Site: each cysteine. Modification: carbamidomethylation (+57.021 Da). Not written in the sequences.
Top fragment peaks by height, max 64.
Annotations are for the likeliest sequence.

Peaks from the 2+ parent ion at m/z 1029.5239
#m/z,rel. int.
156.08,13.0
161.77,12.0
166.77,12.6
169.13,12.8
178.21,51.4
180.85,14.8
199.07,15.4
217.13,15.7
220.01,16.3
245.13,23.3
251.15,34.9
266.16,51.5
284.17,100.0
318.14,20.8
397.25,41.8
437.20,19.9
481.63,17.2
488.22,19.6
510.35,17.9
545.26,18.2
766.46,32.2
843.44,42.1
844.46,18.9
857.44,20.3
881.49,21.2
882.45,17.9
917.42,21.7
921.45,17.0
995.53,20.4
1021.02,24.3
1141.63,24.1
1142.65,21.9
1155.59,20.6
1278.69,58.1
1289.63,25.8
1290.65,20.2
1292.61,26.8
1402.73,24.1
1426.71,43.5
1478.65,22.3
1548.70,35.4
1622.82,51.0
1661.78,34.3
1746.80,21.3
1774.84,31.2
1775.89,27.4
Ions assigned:
| m/z | ion |
|---|---|
| 266.16 | y2-H2O |
| 284.17 | y2 |
| 397.25 | y3 |
| 510.35 | y4 |
| 766.46 | y7 |
| 843.44 | y14++ |
| 881.49 | y8 |
| 917.42 | b8 |
| 1021.02 | p-NH3++ |
| 1141.63 | y10 |
| 1278.69 | y11 |
| 1292.61 | b11 |
| 1548.70 | b14 |
| 1661.78 | b15 |
Top candidate: VGSEPFYHLFDGQALLHK
Match probability: 90%
Theoretical neutral mass: 2057.0371 Da
Precursor mass error: -1.9 ppm
Explained intensity: 42%
Bond coverage: 8 of 17
Source protein: Retinoid isomerohydrolase (RPE65, Q16518)
Organism: Homo sapiens
Measured neutral mass: 2057.033 Da
Residues the ladder does not order: V1-E4, P5-Y7, L9-F10, G12-A14, H17-K18

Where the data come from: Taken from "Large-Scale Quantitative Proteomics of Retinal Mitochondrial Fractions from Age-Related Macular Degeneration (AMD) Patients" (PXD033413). The sample was sourced from Homo sapiens. The sample: material: retinal pigment epithelium, organelle-enriched fraction; clinical group: early AMD (Minnesota Grading System stage 2). Proteins were cut into peptides with trypsin. These spectra were measured on Orbitrap Fusion Lumos.